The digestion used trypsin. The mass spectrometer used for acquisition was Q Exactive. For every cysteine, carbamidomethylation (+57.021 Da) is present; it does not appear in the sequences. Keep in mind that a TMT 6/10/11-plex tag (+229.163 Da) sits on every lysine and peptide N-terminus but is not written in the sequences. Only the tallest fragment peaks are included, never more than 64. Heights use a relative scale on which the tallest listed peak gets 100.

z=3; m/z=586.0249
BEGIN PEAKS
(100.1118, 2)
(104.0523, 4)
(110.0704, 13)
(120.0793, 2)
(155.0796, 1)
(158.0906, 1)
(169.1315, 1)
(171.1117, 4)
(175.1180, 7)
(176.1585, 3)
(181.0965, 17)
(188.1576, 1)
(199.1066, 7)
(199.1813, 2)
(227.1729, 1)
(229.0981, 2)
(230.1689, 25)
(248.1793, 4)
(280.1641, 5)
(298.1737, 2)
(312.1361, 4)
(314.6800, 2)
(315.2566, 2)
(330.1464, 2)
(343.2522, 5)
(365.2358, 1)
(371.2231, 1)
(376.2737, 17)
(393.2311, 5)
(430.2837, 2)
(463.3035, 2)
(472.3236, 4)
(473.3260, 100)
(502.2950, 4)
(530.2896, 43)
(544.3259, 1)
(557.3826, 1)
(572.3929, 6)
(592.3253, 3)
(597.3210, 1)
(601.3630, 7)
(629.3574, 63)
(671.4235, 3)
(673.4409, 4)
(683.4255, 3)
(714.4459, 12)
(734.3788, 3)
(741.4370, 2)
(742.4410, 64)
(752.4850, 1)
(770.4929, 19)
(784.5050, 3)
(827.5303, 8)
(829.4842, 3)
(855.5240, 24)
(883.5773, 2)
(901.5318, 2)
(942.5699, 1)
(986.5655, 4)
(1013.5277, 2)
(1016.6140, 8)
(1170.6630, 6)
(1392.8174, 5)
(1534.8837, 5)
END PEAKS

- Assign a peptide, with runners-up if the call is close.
  YHVLIMPTVPK, 0.99

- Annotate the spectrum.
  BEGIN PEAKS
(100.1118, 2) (unassigned)
(104.0523, 4) (immonium M)
(110.0704, 13) (immonium H)
(120.0793, 2) (unassigned)
(155.0796, 1) (unassigned)
(158.0906, 1) (unassigned)
(169.1315, 1) (unassigned)
(171.1117, 4) (internal PT-CO)
(175.1180, 7) (unassigned)
(176.1585, 3) (unassigned)
(181.0965, 17) (internal PT-H2O)
(188.1576, 1) (unassigned)
(199.1066, 7) (internal PT)
(199.1813, 2) (internal LI-CO)
(227.1729, 1) (internal LI)
(229.0981, 2) (internal MP)
(230.1689, 25) (intact tag)
(248.1793, 4) (unassigned)
(280.1641, 5) (internal PTV-H2O)
(298.1737, 2) (internal PTV)
(312.1361, 4) (internal MPT-H2O)
(314.6800, 2) (unassigned)
(315.2566, 2) (unassigned)
(330.1464, 2) (internal MPT)
(343.2522, 5) (unassigned)
(365.2358, 1) (a1)
(371.2231, 1) (unassigned)
(376.2737, 17) (y1)
(393.2311, 5) (b1)
(430.2837, 2) (unassigned)
(463.3035, 2) (internal HVLI)
(472.3236, 4) (unassigned)
(473.3260, 100) (y2)
(502.2950, 4) (a2)
(530.2896, 43) (b2)
(544.3259, 1) (unassigned)
(557.3826, 1) (unassigned)
(572.3929, 6) (y3)
(592.3253, 3) (unassigned)
(597.3210, 1) (unassigned)
(601.3630, 7) (a3)
(629.3574, 63) (b3)
(671.4235, 3) (unassigned)
(673.4409, 4) (y4)
(683.4255, 3) (unassigned)
(714.4459, 12) (a4)
(734.3788, 3) (unassigned)
(741.4370, 2) (unassigned)
(742.4410, 64) (b4)
(752.4850, 1) (y5-H2O)
(770.4929, 19) (y5)
(784.5050, 3) (unassigned)
(827.5303, 8) (a5)
(829.4842, 3) (unassigned)
(855.5240, 24) (b5)
(883.5773, 2) (unassigned)
(901.5318, 2) (y6)
(942.5699, 1) (unassigned)
(986.5655, 4) (b6)
(1013.5277, 2) (unassigned)
(1016.6140, 8) (unassigned)
(1170.6630, 6) (unassigned)
(1392.8174, 5) (unassigned)
(1534.8837, 5) (unassigned)
END PEAKS

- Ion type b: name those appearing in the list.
  b1, b2, b3, b4, b5 and b6.

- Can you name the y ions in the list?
  y1, y2, y3, y4, y5 and y6.

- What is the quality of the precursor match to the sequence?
  That is an error of +0.3 ppm, since the calculated m/z is 586.0247.

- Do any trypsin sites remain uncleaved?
  Zero missed sites.